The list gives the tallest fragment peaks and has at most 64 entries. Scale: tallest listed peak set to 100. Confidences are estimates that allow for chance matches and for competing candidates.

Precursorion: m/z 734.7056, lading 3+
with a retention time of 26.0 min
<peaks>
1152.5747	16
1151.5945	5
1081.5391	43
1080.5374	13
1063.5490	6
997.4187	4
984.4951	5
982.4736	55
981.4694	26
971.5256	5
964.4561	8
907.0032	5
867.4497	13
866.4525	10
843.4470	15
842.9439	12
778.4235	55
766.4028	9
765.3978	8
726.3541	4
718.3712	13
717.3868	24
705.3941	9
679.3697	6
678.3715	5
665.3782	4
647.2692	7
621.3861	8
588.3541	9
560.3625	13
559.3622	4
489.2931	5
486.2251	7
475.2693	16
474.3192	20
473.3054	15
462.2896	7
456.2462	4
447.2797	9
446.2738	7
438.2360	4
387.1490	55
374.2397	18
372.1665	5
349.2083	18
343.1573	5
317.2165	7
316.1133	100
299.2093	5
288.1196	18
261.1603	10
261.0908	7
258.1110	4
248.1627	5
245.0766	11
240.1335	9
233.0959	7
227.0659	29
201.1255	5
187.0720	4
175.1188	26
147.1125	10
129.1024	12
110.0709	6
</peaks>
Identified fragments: 175.1188 is y1, 233.0959 is a2, 261.0908 is b2, 647.2692 is b5, 665.3782 is y12++, 778.4235 is y14++, 842.9439 is y15++, 843.4470 is y15++ M+1, 907.0032 is y16++, 971.5256 is y17++
Proposed sequence: MEEKEPEVTVSSIRPVSER, probability 90%
Precursor error: -2.2 ppm; Explained intensity: 16%; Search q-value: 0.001; Protein match: ADP-ribosylation factor GTPase-activating protein 2 (ARFGAP2, A1L520); Precursor neutral mass: 2201.095 Da; Order not shown by the fragments: M1-E2, P6-E7, V8-E18

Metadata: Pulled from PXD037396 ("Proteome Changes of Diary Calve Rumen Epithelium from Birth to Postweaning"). Sample source (organism): Bos taurus. The proteins underwent trypsin digestion. Setup: Q Exactive HF, HCD.